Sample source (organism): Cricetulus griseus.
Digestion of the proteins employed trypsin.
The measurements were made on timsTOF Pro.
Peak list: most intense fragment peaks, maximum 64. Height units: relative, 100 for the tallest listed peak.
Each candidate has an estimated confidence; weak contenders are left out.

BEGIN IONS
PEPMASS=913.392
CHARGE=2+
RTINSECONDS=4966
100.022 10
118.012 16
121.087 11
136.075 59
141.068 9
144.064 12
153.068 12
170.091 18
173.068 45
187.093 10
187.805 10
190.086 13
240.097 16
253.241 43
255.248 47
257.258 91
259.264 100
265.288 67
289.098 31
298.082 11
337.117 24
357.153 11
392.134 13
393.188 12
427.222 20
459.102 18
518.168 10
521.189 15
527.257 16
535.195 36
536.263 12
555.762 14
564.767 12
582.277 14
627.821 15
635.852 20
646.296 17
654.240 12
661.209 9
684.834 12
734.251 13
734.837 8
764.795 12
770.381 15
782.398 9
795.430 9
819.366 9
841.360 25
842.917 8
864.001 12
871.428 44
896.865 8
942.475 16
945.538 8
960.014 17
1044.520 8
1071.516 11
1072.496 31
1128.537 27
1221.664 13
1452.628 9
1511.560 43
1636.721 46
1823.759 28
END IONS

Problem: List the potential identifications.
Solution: [+304.2071]-GFTC[+57.0215]TAEGYC[+57.0215]QGGN
Estimated probability: 0.99

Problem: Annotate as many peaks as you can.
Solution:
m/z 190.086: y2
m/z 535.195: y5
m/z 770.381: b4
m/z 871.428: b5
m/z 942.475: b6
m/z 1071.516: b7
m/z 1128.537: b8
m/z 1636.721: b12
m/z 357.153: y4-H2O
m/z 518.168: y5-NH3
m/z 136.075: imm. Y